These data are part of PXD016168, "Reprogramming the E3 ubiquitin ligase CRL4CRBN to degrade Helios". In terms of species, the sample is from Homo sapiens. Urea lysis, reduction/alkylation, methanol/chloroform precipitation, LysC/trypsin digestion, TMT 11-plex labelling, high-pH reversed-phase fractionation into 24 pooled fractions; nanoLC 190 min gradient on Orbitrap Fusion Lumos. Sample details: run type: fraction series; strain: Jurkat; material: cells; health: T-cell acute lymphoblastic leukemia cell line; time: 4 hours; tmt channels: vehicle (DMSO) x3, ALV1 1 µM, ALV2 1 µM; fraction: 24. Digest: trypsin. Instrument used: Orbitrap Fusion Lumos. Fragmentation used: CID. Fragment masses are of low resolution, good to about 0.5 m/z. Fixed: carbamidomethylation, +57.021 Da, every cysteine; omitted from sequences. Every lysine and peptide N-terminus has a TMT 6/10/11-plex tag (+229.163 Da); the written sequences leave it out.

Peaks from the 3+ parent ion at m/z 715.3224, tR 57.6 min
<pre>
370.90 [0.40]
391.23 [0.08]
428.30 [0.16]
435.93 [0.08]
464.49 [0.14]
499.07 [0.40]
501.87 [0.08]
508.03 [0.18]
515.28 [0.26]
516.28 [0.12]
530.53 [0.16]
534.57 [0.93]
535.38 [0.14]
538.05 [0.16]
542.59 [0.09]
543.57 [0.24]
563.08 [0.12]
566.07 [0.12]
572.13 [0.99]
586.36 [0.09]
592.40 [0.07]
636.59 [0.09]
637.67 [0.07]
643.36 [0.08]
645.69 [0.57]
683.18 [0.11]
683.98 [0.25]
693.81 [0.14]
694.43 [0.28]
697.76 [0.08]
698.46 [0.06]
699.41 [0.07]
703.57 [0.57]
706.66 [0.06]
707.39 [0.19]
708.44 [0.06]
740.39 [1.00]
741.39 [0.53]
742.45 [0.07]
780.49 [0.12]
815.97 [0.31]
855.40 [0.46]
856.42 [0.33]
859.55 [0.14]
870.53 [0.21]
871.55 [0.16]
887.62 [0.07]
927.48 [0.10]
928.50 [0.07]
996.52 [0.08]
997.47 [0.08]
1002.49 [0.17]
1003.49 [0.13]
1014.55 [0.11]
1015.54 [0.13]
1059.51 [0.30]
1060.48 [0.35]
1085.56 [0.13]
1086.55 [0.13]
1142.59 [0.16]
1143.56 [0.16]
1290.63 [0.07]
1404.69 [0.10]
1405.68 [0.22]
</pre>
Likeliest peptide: QYDAYGSAGFDPGASGSQH
Confidence in the match: confident
Formula: C90[13C]4H131N24[15N]O33
Monoisotopic mass: 2142.9446 Da
Share of listed intensity explained: 52%
Backbone bonds with an ion: 12 of 18
From protein: DnaJ homolog subfamily A member 3, mitochondrial (DNAJA3, Q96EY1)
Protein positions: 153-171
Species: Homo sapiens
Termini: one end was not made by the enzyme
Order not fixed by the main ion series: Q1-A4, S15-G16, S17-H19
Identified fragments: y(8)(2+) at 370.90 | y(4) or y(9)(2+) at 428.30 | b(5)(2+) at 435.93 | y(10)(2+) at 501.87 | y(5) at 515.28 | y(11)(2+) at 530.53 | y(12)(2+) at 566.07 | b(9)(2+) at 572.13 | y(6) at 586.36 | b(10)-H2O(2+) at 636.59 | y(7) at 643.36 | b(10)(2+) at 645.69 | b(4) at 707.39 | b(4) iso1 at 708.44 | y(8) at 740.39 | y(8) iso1 at 741.39 | y(9) at 855.40 | b(5) at 870.53 | b(16)(2+) at 887.62 | b(6) at 927.48 | b(6) iso1 at 928.50 | b(7)-H2O at 996.52 | b(7)-NH3 at 997.47 | y(10) at 1002.49 | y(10) iso1 at 1003.49 | b(7) at 1014.55 | y(11) at 1059.51 | b(8) at 1085.56 | b(9) at 1142.59 | b(11) at 1404.69